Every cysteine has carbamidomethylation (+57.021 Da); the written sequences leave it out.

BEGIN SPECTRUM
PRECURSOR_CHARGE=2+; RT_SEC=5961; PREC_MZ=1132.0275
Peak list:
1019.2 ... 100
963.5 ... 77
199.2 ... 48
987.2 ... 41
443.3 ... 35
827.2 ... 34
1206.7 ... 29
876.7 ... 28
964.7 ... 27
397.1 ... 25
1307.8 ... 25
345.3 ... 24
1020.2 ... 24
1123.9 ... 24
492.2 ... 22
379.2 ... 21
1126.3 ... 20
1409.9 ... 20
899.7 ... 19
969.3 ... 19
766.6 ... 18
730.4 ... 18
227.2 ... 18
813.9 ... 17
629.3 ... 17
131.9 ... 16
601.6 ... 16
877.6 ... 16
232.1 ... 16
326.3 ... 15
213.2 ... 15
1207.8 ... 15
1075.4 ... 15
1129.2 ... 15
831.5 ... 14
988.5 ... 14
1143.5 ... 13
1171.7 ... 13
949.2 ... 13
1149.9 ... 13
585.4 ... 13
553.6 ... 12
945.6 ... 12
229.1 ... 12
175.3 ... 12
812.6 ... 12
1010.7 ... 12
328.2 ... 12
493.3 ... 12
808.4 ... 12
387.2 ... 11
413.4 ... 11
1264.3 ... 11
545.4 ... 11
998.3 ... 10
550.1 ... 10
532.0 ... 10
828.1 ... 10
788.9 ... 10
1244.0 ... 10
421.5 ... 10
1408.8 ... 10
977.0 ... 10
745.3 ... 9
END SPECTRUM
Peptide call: IIPDDDWTTGWSPTWM[Oxidation]LGR - 99%
PTMs: oxidation on M16
Explained intensity: 41%
Bond coverage: 11 of 18
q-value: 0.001
Organism: Methylorubrum extorquens
Order not fixed by the main ion series: P3-W7, G10-W11, P13-W15
Ion assignments:
ion	m/z
y17++	1019.2
y8	963.5
a2	199.2
y10	1206.7
y7	876.7
y8 iso1	964.7
y11	1307.8
y3	345.3
y4	492.2
b2	227.2
y7 iso1	877.6
y2	232.1
y10 iso1	1207.8
y18++	1075.4
y8-H2O	945.6
y1	175.3
y3-NH3	328.2
y12	1408.8

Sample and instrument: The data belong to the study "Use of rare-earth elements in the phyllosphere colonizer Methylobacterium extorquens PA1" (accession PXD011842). Organism: Methylorubrum extorquens PA1. Sample conditions: strain: PA1; material: bacterial cells. The digesting enzyme was trypsin. MS/MS on Orbitrap Fusion, fragmentation by HCD. Fragments were measured at unit resolution, so match them within 0.5 m/z.